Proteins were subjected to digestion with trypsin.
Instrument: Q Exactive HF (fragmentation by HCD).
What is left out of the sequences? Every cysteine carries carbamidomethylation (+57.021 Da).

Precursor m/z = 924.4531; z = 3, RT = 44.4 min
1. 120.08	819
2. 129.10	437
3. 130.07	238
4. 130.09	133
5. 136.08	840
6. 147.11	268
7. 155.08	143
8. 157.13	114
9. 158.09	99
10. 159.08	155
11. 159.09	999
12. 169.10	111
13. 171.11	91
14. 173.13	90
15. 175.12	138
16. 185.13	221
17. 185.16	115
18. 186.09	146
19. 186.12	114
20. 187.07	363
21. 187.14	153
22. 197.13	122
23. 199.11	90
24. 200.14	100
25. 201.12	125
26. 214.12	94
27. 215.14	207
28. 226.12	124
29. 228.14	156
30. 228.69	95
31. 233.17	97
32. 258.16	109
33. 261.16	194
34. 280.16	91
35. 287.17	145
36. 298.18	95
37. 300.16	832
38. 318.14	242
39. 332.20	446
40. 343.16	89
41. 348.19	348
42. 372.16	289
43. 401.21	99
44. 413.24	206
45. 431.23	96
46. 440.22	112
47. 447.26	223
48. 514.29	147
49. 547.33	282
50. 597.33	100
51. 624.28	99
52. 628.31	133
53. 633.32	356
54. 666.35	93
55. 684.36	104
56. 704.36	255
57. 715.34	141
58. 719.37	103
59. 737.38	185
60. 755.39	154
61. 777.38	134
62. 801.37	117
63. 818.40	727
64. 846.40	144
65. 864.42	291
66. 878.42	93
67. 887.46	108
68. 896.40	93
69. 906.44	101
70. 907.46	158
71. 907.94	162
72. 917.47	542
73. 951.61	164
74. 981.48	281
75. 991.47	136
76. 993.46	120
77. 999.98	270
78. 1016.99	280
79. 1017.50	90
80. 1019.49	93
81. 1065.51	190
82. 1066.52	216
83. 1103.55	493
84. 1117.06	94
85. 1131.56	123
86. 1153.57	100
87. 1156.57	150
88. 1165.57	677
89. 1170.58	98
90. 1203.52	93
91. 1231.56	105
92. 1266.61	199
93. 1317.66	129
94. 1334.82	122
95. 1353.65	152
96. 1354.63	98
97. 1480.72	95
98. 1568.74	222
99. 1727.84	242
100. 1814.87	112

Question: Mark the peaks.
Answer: 147.11: y1; 261.16: y2; 348.19: y3; 447.26: y4; 633.32: y6; 704.36: y7; 818.40: y8; 917.47: y9; 1103.55: y10; 1266.61: y11; 1353.65: y12; 1568.74: y15; 999.98: y19^2; 187.07: b2; 300.16: b3; 413.24: b4; 514.29: b5; 1317.66: b14; 129.10: y1-18; 130.09: y1-17; 801.37: y8-17; 991.47: y19-17^2; 597.33: b6-18; 684.36: b7-18; 755.39: b8-18; 159.08: a2; 155.08: int(PG); 157.13: int(AL-28); 158.09: int(NA-28); 169.10: int(AP); 171.11: int(LG); 185.13: int(AL); 186.09: int(NA); 186.12: int(VN-28); 187.14: int(LT-28); 197.13: int(LT-18); 214.12: int(VN); 215.14: int(LT); 226.12: int(APG); 228.14: int(LGG); 318.14: int(PGY); 431.23: int(PGYL); 136.08: immonium Y; 159.09: immonium W

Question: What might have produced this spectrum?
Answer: DALLTTSAPGYLGGTSYWVNAGEVSNK
Probability correct: 99%
Not ruled out: none found

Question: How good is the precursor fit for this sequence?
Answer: Calc. m/z 924.4556, error -2.7 ppm.

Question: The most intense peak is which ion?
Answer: Ion immonium W is the peak at m/z 159.09: the immonium ion of tryptophan.